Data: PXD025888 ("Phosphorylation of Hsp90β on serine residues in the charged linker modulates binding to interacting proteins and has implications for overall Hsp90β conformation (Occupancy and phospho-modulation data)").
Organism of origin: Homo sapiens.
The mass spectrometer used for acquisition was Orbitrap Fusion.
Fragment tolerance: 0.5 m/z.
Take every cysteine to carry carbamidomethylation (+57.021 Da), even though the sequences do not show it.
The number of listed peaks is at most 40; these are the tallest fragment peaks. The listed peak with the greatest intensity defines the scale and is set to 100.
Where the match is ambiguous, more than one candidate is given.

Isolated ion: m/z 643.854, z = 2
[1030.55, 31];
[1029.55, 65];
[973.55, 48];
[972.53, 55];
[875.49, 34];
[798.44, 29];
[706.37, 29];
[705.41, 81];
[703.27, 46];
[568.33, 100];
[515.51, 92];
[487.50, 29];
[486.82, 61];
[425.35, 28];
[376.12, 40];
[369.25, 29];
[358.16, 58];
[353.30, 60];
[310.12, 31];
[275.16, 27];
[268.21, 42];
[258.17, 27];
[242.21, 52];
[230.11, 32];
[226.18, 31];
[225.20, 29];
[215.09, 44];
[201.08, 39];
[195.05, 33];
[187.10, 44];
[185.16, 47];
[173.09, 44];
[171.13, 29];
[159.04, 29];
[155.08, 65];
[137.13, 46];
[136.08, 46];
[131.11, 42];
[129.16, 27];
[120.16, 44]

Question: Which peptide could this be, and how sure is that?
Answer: AWGPGLHGGIVGR(+10), probability 99%

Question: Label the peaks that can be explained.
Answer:
| m/z | ion |
|---|---|
| 159.04 | imm W |
| 185.16 | y1 |
| 225.20 | y2-17 |
| 230.11 | a2 |
| 242.21 | y2 |
| 258.17 | b2 |
| 353.30 | y7^2+ |
| 486.82 | y10^2+ |
| 515.51 | y11^2+ |
| 568.33 | y6 |
| 705.41 | y7 |
| 706.37 | y7 isotope |
| 875.49 | y9 |
| 972.53 | y10 |
| 1029.55 | y11 |
| 1030.55 | y11 isotope |

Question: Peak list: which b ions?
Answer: b2.

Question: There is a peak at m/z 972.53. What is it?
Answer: m/z 972.53 corresponds to y10, i.e. the last 10 residues (PGLHGGIVGR), charge 1+.

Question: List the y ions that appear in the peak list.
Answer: y1, y2, y6, y7, y9, y10 and y11.